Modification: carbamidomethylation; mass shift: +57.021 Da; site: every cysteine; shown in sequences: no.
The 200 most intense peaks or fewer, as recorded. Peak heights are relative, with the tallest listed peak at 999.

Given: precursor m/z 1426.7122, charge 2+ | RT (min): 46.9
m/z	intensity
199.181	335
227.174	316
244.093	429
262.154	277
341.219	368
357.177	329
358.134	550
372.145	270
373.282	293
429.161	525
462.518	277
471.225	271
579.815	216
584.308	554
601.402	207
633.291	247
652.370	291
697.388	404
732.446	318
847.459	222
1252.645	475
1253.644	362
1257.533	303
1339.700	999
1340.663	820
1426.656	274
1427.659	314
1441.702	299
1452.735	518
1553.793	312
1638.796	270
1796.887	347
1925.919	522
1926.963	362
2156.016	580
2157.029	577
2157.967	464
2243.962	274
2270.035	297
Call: IINENITEEENTISYLEDMDILLK
Certainty: 0.99
PTMs: none
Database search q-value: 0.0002
What each peak is:
ion	m/z
y3 +LLK	373.28
y5 +DI	601.40
y6 +M	732.45
y7 +D	847.46
y10 +YLE	1252.65
y11 +S	1339.70
y13 +TI	1553.79
y15 +EN	1796.89
y16 +E	1925.92
y18 +TE	2156.02
b2 +II	227.17
b3 +N	341.22
b5 +EN	584.31
b6 +I	697.39
a2	199.18
int. NE	244.09
int. INE	357.18
int. NEN	358.13
y10 isotope	1253.64
y18 isotope	2157.03

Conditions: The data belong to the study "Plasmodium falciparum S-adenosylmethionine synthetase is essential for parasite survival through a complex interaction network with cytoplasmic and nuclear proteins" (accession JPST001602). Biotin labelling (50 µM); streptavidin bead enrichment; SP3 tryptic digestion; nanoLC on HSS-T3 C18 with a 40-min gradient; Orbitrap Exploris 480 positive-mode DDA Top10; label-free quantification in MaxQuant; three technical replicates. The sample: organism: Plasmodium falciparum; strain: NF54; extract: streptavidin pull-down of biotinylated proteins; method: nanoLC-MS/MS Orbitrap Exploris 480 DDA positive mode. Proteolytic enzyme: trypsin. Precursors were fragmented using HCD.